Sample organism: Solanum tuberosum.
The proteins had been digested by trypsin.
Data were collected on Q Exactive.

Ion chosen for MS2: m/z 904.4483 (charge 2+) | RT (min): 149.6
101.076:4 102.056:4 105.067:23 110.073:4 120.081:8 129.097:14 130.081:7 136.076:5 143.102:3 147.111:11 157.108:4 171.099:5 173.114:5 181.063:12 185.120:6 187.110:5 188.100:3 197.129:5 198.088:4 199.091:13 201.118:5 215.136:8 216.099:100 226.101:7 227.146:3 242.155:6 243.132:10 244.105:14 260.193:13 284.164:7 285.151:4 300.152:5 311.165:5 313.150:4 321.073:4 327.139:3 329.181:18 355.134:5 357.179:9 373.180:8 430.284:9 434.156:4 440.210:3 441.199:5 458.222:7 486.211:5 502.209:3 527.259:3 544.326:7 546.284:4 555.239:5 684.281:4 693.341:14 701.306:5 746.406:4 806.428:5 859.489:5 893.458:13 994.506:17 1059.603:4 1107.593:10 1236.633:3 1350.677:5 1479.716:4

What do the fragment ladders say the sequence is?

Precursor at m/z 904.4483 and 2+, hence neutral mass 1806.882 Da.

y ions read from the C-terminal end; the starting point is water plus a proton (19.018):
y1 147.111: +128.093 = K
y2 260.193: +113.082 = L/I
y 693.341: +433.148 = a gap of unknown composition
y 806.428: +113.087 = L/I
y 893.458: +87.030 = S
y 994.506: +101.048 = T
y 1107.593: +113.087 = L/I
y 1236.633: +129.040 = E
y 1350.677: +114.044 = N
y 1479.716: +129.039 = E
MH+ - last y ion: 328.17 = a gap of unknown composition

b ladder as read from the N-terminus, with a proton (1.007) as the base:
b2 216.099: +215.092 = a gap that could be N + T, or Q + S
b3 329.181: +113.082 = L/I
b4 458.222: +129.041 = E
b6 701.306: +243.084 = a gap that could be D + Q, or E + N, or G + W

The steps fix [215.092 Da]LENELTSL[433.148 Da]LK, where a mass stands for residues that they leave open. L = Leu or Ile.

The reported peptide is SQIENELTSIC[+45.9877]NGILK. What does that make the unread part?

The gap of 215.092 is SQ, calculated 215.091.
The gap of 433.148 is C[+45.9877]NGI, calculated 433.145.
The peptide's calculated mass is 1806.886 Da.

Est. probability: 99%
Interpreted peaks: imm. E 102.056; y1 147.111; a2 188.100; b2-H2O 198.088; b2 216.099; internal IE 243.132; y2 260.193; b3 329.181; internal IEN 357.179; internal IC[+45.9877]NG 434.156; b4-H2O 440.210; b4-NH3 441.199; b4 458.222; b5-NH3 555.239; b6-NH3 684.281; y6 693.341; b6 701.306; y7 806.428; y8 893.458; y9 994.506; y10 1107.593; y11 1236.633; y12 1350.677; y13 1479.716